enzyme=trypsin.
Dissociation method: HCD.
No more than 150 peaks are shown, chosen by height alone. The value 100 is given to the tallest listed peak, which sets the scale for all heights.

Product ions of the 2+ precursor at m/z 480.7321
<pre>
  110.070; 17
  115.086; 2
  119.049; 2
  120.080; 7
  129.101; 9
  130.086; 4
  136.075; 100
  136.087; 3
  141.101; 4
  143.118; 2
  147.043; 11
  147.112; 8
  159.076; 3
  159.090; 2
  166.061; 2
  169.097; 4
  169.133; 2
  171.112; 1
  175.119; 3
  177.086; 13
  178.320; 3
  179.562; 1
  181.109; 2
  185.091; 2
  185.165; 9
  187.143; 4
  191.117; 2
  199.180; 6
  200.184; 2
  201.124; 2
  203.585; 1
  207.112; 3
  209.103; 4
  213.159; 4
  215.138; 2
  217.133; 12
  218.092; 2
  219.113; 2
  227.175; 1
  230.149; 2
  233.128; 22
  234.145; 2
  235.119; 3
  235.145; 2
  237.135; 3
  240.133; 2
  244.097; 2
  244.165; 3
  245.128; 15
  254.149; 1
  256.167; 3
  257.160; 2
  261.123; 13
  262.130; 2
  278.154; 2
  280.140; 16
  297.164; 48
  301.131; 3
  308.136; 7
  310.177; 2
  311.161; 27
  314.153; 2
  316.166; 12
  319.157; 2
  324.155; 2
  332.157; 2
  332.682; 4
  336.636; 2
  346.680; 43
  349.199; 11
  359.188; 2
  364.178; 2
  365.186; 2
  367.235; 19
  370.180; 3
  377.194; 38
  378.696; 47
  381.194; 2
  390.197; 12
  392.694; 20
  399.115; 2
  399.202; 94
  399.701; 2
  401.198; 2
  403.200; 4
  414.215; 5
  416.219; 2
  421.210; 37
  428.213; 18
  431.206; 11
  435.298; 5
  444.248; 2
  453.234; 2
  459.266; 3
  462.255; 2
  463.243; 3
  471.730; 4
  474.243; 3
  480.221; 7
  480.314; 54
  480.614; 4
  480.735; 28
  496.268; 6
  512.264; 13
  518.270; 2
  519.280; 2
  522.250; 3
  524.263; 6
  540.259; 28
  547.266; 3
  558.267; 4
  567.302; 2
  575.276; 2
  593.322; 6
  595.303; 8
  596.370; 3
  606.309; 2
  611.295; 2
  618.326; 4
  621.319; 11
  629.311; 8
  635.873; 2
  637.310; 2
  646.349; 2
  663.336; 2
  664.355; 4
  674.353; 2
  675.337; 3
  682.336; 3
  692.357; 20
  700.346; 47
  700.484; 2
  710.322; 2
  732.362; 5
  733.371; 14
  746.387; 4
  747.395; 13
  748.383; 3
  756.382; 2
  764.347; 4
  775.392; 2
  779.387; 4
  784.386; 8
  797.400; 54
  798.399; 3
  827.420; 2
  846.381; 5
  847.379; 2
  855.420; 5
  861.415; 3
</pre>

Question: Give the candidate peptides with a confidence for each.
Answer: YPAAHPFAS 99%

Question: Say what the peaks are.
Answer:
- 177.086: y2
- 324.155: y3
- 421.210: y4
- 558.267: y5
- 629.311: y6
- 700.346: y7
- 797.400: y8
- 399.202: y8^2
- 261.123: b2
- 332.157: b3
- 403.200: b4
- 540.259: b5
- 637.310: b6
- 319.157: b6^2
- 784.386: b7
- 392.694: b7^2
- 855.420: b8
- 428.213: b8^2
- 159.076: y2-H2O
- 611.295: y6-H2O
- 682.336: y7-H2O
- 779.387: y8-H2O
- 390.197: y8-H2O^2
- 314.153: b3-H2O
- 522.250: b5-H2O
- 233.128: a2
- 512.264: a5
- 756.382: a7
- 827.420: a8
- 471.730: precursor-H2O^2
- 480.735: precursor^2
- 141.101: internal PA-CO
- 169.097: internal PA
- 181.109: internal AH-CO
- 191.117: internal FA-CO
- 209.103: internal AH
- 217.133: internal PF-CO
- 219.113: internal FA
- 235.119: internal HP
- 240.133: internal PAA
- 245.128: internal PF
- 280.140: internal AAH
- 316.166: internal PFA
- 377.194: internal PAAH
- 621.319: internal PAAHPF
- 110.070: imm. H
- 120.080: imm. F
- 136.075: imm. Y
- 399.701: y8^2 iso1
- 798.399: y8 iso1